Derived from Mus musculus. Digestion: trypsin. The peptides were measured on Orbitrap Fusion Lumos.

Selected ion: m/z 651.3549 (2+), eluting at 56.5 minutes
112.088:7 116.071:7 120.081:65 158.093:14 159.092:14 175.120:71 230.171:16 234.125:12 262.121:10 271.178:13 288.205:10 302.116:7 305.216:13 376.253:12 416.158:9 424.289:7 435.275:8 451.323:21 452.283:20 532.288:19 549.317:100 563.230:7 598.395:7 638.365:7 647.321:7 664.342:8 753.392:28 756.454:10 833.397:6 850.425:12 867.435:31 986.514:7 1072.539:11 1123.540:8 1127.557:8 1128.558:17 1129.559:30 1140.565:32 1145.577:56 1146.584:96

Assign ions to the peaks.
{"y(1) +R": 175.12, "y(2) +L": 288.21, "y(3) +F": 435.28, "y(4) +N": 549.32, "y(5) +D": 664.34, "y(6) +W": 850.43, "b(1) +(+304.21)-F": 452.28, "b(2) +W": 638.37, "b(3) +D": 753.39, "b(4) +N": 867.44, "y(1)-NH3": 158.09, "y(2)-NH3": 271.18, "y(4)-NH3": 532.29, "y(5)-NH3": 647.32, "y(6)-NH3": 833.40, "a(1)": 424.29, "NF-CO internal": 234.13, "NF internal": 262.12, "WD internal": 302.12, "WDN internal": 416.16, "WDNF internal": 563.23, "imm R-NH3": 112.09, "imm F": 120.08, "imm W": 159.09, "whole tag": 305.22}

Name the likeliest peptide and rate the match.
- (+304.21)-FWDNFLR | 99%

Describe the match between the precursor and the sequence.
From the calculated m/z, 651.3517, an error of +4.9 ppm follows.

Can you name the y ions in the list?
y1, y2, y3, y4, y5 and y6.

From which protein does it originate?
NADH dehydrogenase [ubiquinone] 1 beta subcomplex subunit 6 (Ndufb6, Q3UIU2), residues 46 to 52.

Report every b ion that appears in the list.
b1, b2, b3 and b4.